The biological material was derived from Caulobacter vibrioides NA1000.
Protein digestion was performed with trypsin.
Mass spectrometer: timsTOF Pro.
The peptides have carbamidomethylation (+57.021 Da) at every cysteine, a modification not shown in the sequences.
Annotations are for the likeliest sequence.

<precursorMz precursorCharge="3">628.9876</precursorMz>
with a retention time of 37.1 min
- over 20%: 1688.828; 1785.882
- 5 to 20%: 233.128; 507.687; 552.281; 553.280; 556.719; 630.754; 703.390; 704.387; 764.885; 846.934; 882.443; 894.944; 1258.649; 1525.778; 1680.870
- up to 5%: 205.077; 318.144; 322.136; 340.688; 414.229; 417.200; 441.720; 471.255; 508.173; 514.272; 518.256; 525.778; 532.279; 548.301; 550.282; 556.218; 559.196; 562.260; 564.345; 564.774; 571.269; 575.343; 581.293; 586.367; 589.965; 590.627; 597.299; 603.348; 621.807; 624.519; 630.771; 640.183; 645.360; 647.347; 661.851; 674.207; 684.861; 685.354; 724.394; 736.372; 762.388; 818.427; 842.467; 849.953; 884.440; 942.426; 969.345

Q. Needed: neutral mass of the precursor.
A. 1883.941 Da, where the mass equals 3 times (m/z − 1.00728).

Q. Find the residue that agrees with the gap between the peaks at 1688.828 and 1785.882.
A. The step is 97.054; proline (P) has residue mass 97.053 and matches it.

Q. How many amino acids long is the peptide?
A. The peptide has 17 residues.

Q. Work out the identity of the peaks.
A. 318.144 -> PYG internal, 340.688 -> y6++, 441.720 -> y8++, 518.256 -> b5+, 532.279 -> PYGTL internal, 552.281 -> y5+, 562.260 -> y10-H2O++, 571.269 -> y10++, 645.360 -> PYGTLL internal, 882.443 -> y8+, 884.440 -> y16-H2O++, 1525.778 -> y14+, 1680.870 -> b15+, 1688.828 -> y15+, 1785.882 -> y16+

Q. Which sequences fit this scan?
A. VPYGTLLCVSDKPLHGE
Probability: 99%
Close rivals: none in contention

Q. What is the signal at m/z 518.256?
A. m/z 518.256, ion b5+, the first 5 residues (VPYGT), charge 1+.

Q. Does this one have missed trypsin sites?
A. No site was missed.